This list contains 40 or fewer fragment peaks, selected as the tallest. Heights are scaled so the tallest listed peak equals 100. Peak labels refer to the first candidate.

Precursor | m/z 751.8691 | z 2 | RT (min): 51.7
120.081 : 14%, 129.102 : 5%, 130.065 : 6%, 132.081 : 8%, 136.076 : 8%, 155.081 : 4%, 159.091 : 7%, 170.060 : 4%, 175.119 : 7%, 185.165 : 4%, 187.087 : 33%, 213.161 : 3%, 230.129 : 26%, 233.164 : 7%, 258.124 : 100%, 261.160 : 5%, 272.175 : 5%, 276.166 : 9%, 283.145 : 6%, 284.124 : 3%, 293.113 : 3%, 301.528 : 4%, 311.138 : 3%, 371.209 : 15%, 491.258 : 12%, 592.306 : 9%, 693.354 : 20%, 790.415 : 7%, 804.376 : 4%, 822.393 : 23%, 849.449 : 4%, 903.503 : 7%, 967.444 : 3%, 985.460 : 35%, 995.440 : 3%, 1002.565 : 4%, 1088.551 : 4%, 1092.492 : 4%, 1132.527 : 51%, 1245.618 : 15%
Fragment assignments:
175.119 y(1)
491.258 y(5)
592.306 y(6)
693.354 y(7)
822.393 y(8)
985.460 y(9)
1132.527 y(10)
1245.618 y(11)
258.124 b(2)
371.209 b(3)
967.444 y(9)-H2O
230.129 a(2)
233.164 internal IF-CO
261.160 internal IF
283.145 internal FY-CO
293.113 internal YE
311.138 internal FY
120.081 imm. F
136.076 imm. Y
159.091 imm. W
Peptide: AWIFYETTGTTGR (firm, 99%)
Calculated monoisotopic mass: 1501.7201 Da; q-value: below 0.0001; Precursor neutral mass: 1501.724 Da; Order not fixed by the main ion series: A1-W2, G9-G12

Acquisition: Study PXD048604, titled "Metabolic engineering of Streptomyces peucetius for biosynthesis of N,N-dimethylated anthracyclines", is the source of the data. Sample source (organism): Streptomyces peucetius subsp. caesius. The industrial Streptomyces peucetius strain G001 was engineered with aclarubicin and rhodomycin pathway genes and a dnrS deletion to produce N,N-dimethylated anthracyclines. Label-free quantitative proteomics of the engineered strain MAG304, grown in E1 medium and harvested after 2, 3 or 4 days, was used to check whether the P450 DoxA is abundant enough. The protease used was trypsin. Fragmentation by HCD; spectra measured on Q Exactive HF.